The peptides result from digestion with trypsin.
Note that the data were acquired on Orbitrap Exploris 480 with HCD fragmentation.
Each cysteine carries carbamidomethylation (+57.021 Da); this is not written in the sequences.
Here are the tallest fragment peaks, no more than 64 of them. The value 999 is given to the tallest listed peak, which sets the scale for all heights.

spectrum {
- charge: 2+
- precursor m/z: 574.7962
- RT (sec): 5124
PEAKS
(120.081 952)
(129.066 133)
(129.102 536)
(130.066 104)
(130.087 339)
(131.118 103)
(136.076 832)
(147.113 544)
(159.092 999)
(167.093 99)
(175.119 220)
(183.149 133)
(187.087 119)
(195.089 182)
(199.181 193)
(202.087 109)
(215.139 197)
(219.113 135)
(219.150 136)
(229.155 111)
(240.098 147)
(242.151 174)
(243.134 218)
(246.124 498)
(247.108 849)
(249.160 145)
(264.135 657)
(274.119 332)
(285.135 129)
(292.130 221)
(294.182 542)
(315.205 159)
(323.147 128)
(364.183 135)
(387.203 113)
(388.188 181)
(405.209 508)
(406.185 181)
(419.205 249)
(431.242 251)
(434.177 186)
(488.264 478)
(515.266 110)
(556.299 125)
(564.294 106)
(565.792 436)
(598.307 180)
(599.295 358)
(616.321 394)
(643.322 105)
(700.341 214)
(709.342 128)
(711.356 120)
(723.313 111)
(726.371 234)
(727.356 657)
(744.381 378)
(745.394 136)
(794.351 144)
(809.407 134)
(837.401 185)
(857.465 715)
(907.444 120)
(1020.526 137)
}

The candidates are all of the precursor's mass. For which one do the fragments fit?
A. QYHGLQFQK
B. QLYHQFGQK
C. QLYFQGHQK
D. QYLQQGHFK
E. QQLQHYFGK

D
b and y ions matched to peaks: 7 for A, 6 for B, 6 for C, 9 for D and 2 for E.

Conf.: very high, 99%
Labelled peaks: F immonium = 120.081, Y immonium = 136.076, y7 = 857.465, a2 = 264.135, y6-NH3 = 727.356, y1 = 147.113, y2 = 294.182, y1-H2O = 129.102, y4 = 488.264, prec-H2O++ = 565.792, y5 = 616.321, y6 = 744.381, y5-NH3 = 599.295, y1-NH3 = 130.087, b2-H2O = 274.119, y3 = 431.242, b7-H2O++ = 419.205, b2 = 292.130, b6-H2O = 700.341, b7-H2O = 837.401, int GH = 195.089, b3-NH3 = 388.188, int LQ = 242.151, y8 = 1020.526, y6-NH3++ = 364.183, int HF = 285.135, int QGH = 323.147, b3-H2O = 387.203, b4-H2O = 515.266, b5-H2O = 643.322, int GH-CO = 167.093